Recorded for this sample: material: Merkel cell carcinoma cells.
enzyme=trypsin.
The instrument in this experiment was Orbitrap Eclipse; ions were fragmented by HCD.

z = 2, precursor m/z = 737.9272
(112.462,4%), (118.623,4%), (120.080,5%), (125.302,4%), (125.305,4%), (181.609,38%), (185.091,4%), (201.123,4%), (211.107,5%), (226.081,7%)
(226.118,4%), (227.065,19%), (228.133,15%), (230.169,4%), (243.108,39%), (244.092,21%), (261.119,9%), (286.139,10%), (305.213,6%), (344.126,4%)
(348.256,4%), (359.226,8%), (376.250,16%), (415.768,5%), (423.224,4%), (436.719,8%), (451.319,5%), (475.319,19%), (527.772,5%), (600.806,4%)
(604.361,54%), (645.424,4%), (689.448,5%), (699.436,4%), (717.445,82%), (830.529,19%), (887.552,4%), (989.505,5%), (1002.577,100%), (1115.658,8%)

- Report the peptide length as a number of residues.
  Length: 11 residues.

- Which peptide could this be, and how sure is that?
  (tmtpro)-AVELLGDIVQN
Assignment confidence: secure, 99%

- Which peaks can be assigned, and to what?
  228.133: internal VQ
243.108: y2-H2O
244.092: y2-NH3
261.119: y2
286.139: internal LGD
305.213: intact tag
348.256: a1
376.250: b1
475.319: b2
604.361: b3
689.448: a4
699.436: b4-H2O
717.445: b4
830.529: b5
887.552: b6
1002.577: b7
1115.658: b8

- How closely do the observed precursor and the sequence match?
  m/z (calc) = 737.9255; error = +2.4 ppm.